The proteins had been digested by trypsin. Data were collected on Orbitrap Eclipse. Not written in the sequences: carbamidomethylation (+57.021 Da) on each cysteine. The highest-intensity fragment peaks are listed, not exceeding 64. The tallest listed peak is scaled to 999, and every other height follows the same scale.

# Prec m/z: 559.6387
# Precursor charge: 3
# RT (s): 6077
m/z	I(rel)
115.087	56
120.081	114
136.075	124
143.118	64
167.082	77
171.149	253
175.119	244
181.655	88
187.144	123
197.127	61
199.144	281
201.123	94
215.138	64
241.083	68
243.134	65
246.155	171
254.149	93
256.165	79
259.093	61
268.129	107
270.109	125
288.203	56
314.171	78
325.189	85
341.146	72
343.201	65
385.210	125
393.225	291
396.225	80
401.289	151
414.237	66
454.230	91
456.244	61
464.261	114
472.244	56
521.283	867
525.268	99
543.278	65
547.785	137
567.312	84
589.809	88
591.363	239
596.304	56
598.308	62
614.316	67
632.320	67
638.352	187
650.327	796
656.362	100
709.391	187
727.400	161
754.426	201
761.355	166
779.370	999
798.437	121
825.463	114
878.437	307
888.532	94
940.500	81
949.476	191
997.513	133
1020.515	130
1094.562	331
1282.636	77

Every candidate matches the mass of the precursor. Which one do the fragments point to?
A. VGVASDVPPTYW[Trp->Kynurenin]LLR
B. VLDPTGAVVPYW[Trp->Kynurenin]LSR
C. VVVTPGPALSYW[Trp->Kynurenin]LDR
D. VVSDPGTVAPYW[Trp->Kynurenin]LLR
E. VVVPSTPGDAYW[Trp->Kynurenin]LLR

E, peptide VVVPSTPGDAYW[Trp->Kynurenin]LLR.

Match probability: 90%
Interpreted peaks: [(175.12, "y1"), (288.20, "y2"), (401.29, "y3"), (591.36, "y4"), (754.43, "y5"), (825.46, "y6"), (940.50, "y7"), (997.51, "y8"), (1094.56, "y9"), (547.79, "y9²⁺"), (598.31, "y10²⁺"), (1282.64, "y11"), (199.14, "b2"), (171.15, "a2"), (270.11, "int. PGD"), (341.15, "int. PGDA"), (385.21, "int. VPST"), (136.08, "Y immonium")]